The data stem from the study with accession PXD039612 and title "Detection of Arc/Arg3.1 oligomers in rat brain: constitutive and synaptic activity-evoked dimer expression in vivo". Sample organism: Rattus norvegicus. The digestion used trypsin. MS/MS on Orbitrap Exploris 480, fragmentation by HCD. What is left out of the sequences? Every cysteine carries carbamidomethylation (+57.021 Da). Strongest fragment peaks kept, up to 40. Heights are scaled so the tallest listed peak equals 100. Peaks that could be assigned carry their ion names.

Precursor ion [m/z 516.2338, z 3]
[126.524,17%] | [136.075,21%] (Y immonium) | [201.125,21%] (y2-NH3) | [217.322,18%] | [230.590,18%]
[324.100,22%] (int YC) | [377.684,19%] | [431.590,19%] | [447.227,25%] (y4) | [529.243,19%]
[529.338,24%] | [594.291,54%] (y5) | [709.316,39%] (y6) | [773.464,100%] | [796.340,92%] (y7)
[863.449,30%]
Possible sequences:
- GAYCLSVSDFDNAK (high, 90%)
PTMs: only the fixed ones; Molecular formula: C66H99N17O24S; Calculated monoisotopic mass: 1545.6770 Da; Precursor error: +1.7 ppm; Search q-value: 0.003; Protein match: Proto-oncogene tyrosine-protein kinase Src (Src, Q9WUD9); Location: 185-198